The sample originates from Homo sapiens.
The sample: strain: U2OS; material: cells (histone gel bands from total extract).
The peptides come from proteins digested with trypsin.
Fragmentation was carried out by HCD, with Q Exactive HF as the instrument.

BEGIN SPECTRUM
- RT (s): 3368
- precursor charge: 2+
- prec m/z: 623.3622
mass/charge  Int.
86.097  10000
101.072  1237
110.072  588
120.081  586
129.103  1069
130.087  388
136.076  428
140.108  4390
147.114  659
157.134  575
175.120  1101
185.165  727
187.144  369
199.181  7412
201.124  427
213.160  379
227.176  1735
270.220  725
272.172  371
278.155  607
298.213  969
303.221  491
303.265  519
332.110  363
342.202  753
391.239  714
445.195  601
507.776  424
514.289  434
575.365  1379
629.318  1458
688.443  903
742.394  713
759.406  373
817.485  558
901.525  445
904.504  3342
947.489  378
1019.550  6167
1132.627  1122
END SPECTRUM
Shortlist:
- LLDSEIK(+56.03)IMK	90%
Modified residues: propionylation on K7
Chemical formula: C56H100N12O17S
Matched intensity: 71%
Source protein: 26S proteasome regulatory subunit 6A (PSMC3, P17980)
Residues: 47-56
Order not fixed by the main ion series: none
Peak identities:
86.097: L/I immonium
199.181: a2+
1019.550: y8+
904.504: y7+
227.176: b2+
575.365: y4+
1132.627: y9+
129.103: y1-H2O+
298.213: int(IK(+56.03))
688.443: y5+
342.202: b3+
270.220: int(IK(+56.03)-CO)
391.239: y3+
147.114: y1+
278.155: y2+
445.195: int(LDSE)
817.485: y6+
514.289: int(SEIK(+56.03))
130.087: y1-NH3+
332.110: int(DSE)